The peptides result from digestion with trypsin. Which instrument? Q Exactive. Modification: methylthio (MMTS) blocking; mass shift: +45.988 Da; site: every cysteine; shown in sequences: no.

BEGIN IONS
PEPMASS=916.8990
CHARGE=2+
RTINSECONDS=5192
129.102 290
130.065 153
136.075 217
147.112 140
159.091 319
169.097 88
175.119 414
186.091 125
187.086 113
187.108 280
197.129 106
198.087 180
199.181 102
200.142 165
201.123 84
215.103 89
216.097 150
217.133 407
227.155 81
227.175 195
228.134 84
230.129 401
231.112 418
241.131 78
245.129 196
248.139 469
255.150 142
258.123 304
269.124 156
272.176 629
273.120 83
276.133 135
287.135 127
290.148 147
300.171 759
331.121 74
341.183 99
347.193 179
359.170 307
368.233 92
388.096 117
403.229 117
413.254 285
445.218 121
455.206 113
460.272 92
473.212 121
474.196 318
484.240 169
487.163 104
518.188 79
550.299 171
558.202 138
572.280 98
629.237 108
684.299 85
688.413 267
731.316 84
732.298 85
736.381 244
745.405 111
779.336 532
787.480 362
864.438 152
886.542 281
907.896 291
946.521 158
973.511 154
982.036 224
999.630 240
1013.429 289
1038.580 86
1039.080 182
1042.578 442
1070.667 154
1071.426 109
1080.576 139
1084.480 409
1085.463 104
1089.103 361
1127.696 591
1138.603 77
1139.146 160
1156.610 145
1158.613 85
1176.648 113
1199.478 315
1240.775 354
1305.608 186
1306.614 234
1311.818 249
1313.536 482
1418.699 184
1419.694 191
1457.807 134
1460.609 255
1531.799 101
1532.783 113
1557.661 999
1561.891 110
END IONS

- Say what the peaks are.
  y1	175.119
y2	290.148
y3	403.229
y4	550.299
y5	736.381
y6	864.438
y7	1013.429
y8	1084.480
y9	1199.478
y10	1313.536
y11	1460.609
y12	1557.661
y12 2+	779.336
b2	276.133
y2-NH3	273.120
b2-H2O	258.123
b6-H2O	731.316
b6-NH3	732.298
a2	248.139
prec-H2O 2+	907.896
int PFN	359.170
int PFND	474.196
imm W	159.091

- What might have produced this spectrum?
  QFPFNDACQWFIDR 0.99
Another precursor seems to contribute: GGTAWVTLATNDSYALGALVVANSLKR (3+), giving b3 216.097, b4 287.135, b5 473.212, b6 572.280, y6 688.413, y7 787.480, y8 886.542, y9 999.630, y10 1070.667, y11 1127.696, y12 1240.775, y13 1311.818